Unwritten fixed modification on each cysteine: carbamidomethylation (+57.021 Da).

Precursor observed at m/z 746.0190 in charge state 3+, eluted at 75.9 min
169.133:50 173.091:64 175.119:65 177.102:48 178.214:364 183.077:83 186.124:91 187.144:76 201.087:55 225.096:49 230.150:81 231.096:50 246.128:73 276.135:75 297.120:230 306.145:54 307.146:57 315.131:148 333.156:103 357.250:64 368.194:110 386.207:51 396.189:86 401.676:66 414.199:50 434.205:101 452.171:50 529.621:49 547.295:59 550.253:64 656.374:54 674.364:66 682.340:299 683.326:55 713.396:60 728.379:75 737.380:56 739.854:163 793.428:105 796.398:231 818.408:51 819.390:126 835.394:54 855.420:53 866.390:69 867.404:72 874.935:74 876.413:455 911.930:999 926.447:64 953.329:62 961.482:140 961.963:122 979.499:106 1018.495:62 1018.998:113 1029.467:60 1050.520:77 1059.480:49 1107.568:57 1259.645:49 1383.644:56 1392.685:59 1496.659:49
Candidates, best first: {"EANVACLDLGFQQGADSERR": 0.90}
Modified residues: only the fixed ones; Elemental formula: C91H146N30O34S; Calculated mass: 2235.0338 Da; Share of listed intensity explained: 52%; Bonds covered: 9 of 19; Protein: Complement factor I (EGK_16010, G7MTM3); Organism: Macaca mulatta; Neutral mass: 2235.035 Da; Stretches of unproven order: E1-A2, L9-D16, S17-R19
Marked peaks:
173.091: a2
175.119: y1
183.077: b2-H2O
201.087: b2
276.135: FQ internal
297.120: b3-H2O
315.131: b3
333.156: GFQ internal
386.207: a4
396.189: b4-H2O
414.199: b4
547.295: y4
682.340: y12++
739.854: y13++
796.398: y14++
867.404: y15-H2O++
876.413: y15++
911.930: y16++
1018.495: y18++
1018.998: y18++ iso1
1029.467: y9-NH3

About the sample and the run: Sample from Macaca mulatta. The sample: material: depleted plasma; health: cortical injury of primary motor cortex; time: 14 days after injury (before second infusion). The digest was prepared with trypsin. Instrument = Orbitrap Fusion Lumos; fragmentation = HCD.